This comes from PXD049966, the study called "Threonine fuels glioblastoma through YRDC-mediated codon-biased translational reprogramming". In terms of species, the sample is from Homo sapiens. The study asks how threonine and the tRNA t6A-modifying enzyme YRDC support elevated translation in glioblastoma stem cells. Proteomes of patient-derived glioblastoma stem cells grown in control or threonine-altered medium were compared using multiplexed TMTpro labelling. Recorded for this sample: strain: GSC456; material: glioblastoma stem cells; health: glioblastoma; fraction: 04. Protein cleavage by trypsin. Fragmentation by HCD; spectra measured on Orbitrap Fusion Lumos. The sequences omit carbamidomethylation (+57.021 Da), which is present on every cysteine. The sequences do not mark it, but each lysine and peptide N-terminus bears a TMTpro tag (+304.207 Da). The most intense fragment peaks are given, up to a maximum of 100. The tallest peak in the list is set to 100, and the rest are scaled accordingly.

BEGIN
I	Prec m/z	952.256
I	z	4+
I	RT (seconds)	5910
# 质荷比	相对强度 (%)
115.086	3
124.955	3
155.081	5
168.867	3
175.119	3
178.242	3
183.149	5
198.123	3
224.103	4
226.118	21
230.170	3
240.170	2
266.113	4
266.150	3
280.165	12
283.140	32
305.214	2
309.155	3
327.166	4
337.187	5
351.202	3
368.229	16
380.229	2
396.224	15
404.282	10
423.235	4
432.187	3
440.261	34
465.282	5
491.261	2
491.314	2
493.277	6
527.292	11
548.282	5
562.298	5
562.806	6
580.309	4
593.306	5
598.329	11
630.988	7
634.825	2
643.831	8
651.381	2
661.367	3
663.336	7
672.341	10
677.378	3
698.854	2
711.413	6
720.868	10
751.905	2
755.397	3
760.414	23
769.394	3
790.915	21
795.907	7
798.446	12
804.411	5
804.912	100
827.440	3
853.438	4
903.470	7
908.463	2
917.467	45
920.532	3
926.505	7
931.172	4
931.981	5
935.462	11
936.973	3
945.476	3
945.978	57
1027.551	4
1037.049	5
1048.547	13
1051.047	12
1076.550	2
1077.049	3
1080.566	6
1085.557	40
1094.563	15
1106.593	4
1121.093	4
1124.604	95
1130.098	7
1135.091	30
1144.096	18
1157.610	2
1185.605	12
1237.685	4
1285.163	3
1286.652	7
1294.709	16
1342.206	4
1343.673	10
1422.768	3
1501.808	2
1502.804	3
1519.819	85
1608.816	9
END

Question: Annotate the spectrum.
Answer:
- 175.119: y1 +R
- 440.261: y4 +PPA
- 527.292: y5 +S
- 598.329: y6 +A
- 711.413: y7 +L
- 798.446: y8 +S
- 926.505: y9 +Q
- 1027.551: y10 +T
- 1124.604: y11 +P
- 562.806: y11(2+)
- 1237.685: y12 +L
- 1294.709: y13 +G
- 1422.768: y14 +Q
- 1519.819: y15 +P
- 760.414: y15(2+)
- 404.282: b1 +V
- 491.314: b2 +S
- 677.378: b4 +GE
- 935.462: b6 +EE
- 1048.547: b7 +L
- 1185.605: b8 +H
- 593.306: b8(2+)
- 1286.652: b9 +T
- 643.831: b9(2+)
- 1343.673: b10 +G
- 672.341: b10(2+)
- 720.868: b11(2+) +P
- 769.394: b12(2+) +P
- 1608.816: b13 +A
- 804.912: b13(2+)
- 853.438: b14(2+) +P
- 917.467: b15(2+) +Q
- 945.978: b16(2+) +G
- 1051.047: b18(2+) +PL
- 1094.563: b19(2+) +S
- 1144.096: b20(2+) +V
- 1285.163: b23(2+) +PQG
- 423.235: y4-17
- 1106.593: y11-18
- 1501.808: y15-18
- 1502.804: y15-17
- 751.905: y15-17(2+)
- 634.825: b9-18(2+)
- 663.336: b10-18(2+)
- 795.907: b13-18(2+)
- 908.463: b15-18(2+)
- 936.973: b16-18(2+)
- 1085.557: b19-18(2+)
- 1135.091: b20-18(2+)
- 1157.610: a8
- 155.081: internal GP
- 198.123: internal PQ-28
- 226.118: internal PQ
- 266.150: internal PPA
- 283.140: internal PQG
- 309.155: internal PTQ-18
- 327.166: internal PTQ
- 396.224: internal QGPL
- 491.261: internal PPAPQ
- 493.277: internal PQGPL
- 548.282: internal PPAPQG
- 580.309: internal PQGPLS
- 305.214: cleaved tag

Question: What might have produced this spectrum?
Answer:
1. VSGEEELHTGPPAPQGPLSVPQGLPTQSLASPPAR, 0.99

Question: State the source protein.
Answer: Serine/threonine-protein phosphatase 6 regulatory subunit 1 (PPP6R1, Q9UPN7), residues 729 to 763.

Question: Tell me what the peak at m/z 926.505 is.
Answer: m/z 926.505: y9, the last 9 residues (QSLASPPAR), charge 1+.

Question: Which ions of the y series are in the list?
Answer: y1, y4, y5, y6, y7, y8, y9, y10, y11, y12, y13, y14 and y15.

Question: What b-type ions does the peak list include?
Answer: b1, b2, b4, b6, b7, b8, b9, b10, b11, b12, b13, b14, b15, b16, b18, b19, b20 and b23.